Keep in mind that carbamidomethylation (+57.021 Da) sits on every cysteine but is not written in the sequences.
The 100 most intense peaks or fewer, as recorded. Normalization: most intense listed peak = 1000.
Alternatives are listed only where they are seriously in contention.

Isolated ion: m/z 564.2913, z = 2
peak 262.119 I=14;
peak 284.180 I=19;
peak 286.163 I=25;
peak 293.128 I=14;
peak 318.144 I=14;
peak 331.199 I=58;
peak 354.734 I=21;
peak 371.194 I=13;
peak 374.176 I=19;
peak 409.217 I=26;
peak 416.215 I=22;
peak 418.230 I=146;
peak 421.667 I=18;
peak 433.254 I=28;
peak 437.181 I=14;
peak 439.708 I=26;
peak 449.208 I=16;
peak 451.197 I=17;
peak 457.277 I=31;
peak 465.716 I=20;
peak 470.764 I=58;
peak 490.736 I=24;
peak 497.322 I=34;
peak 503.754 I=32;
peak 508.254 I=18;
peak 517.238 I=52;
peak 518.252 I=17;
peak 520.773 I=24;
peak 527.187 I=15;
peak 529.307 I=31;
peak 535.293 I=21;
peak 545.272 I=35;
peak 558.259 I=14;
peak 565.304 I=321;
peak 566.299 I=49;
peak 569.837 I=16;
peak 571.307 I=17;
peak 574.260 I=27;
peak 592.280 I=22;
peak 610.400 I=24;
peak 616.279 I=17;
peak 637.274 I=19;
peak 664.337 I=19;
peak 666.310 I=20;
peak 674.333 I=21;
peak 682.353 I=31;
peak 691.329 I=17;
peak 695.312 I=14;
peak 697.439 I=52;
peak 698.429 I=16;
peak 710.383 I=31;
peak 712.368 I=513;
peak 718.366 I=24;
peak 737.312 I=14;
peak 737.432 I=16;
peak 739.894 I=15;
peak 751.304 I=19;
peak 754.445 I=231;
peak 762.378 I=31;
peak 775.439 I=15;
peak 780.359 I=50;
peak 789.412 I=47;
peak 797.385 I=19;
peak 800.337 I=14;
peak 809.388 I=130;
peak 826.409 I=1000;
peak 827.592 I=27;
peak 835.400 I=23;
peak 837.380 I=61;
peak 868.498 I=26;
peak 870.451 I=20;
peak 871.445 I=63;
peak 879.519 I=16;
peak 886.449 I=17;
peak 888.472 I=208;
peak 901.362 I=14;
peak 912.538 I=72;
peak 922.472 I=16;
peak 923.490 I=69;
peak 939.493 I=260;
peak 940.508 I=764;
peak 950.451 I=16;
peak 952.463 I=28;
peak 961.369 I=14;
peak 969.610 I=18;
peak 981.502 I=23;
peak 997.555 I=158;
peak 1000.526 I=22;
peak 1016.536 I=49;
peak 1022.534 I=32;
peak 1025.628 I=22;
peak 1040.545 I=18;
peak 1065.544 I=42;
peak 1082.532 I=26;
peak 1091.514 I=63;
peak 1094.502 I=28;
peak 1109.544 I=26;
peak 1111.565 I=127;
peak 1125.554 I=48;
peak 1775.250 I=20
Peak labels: 331.199 [y3 +PSK] | 418.230 [y4 +S] | 712.368 [y6 +FF] | 826.409 [y7 +N] | 939.493 [y8 +I] | 1040.545 [y9 +T] | 520.773 [y9++] | 416.215 [b4] | 797.385 [b7 +FFS] | 809.388 [y7-NH3] | 922.472 [y8-NH3] | 1022.534 [y9-H2O] | 545.272 [b5-H2O] | 780.359 [b7-NH3]
Possible peptides: {"STINFFSPSK": "99%"}
Modified residues: none; Molecular formula: C52H78N12O16; Monoisotopic mass: 1126.5659 Da; Precursor error: +1.9 ppm; Matched intensity: 37%; Bonds covered: 6 of 9

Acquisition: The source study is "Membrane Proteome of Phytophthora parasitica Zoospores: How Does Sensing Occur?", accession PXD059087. The sample was taken from Phytophthora nicotianae. Sample conditions: material: zoospore cell body membrane fraction; time: zoospore stage; medium: V8 liquid medium, then 2% water agar for 7 days, zoospores released in water; extract: membrane-enriched (Mem-PER), SDS-PAGE gel band in-gel tryptic digest. Digestion was done with trypsin. Measured on timsTOF Pro.